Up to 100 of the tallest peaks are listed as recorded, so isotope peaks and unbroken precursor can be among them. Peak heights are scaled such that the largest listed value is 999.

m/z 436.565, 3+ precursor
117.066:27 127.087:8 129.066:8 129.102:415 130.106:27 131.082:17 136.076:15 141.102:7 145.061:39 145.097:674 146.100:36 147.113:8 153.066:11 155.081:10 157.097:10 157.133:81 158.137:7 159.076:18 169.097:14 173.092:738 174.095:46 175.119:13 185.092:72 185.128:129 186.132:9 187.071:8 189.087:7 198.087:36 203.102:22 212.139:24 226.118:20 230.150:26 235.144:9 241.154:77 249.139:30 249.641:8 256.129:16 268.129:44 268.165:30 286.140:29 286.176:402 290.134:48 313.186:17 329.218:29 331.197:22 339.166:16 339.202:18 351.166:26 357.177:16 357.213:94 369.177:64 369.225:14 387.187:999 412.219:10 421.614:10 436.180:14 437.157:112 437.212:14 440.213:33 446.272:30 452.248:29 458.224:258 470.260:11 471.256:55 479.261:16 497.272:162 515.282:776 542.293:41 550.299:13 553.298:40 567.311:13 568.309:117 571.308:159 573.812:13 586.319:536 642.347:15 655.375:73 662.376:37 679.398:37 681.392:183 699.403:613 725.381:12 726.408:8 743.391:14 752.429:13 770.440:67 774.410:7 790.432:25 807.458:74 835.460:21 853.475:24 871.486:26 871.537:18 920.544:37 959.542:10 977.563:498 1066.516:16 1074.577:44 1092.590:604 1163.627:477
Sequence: GSADGLQGPRPPR
Match confidence: 0.99
PTMs: none
Chemical formula: C54H90N20O18
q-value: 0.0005
Taxon: Mus musculus
Observed mass: 1306.673 Da
Order not fixed by the main ion series: G1-S2, G8-R10
Identified fragments:
117.066 → a2+
145.061 → b2+
175.119 → y1+
198.087 → b3-H2O+
286.140 → internal DGL
357.177 → internal ADGL
369.225 → y3+
662.376 → y6-NH3+
679.398 → y6+
790.432 → y7-NH3+
807.458 → y7+
920.544 → y8+
977.563 → y9+
1074.577 → y10-H2O+
1092.590 → y10+
1163.627 → y11+

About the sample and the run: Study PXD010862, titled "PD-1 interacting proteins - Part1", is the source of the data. The sample analysed here came from Mus musculus. Sample conditions: material: CD4+ effector T cells; extract: Strep-Tactin affinity purification of PD-1 complexes. The protease used was trypsin. What were the spectra measured on? Orbitrap Fusion Lumos. Fragment peaks have been charge-reduced to 1+ wherever their charge could be determined.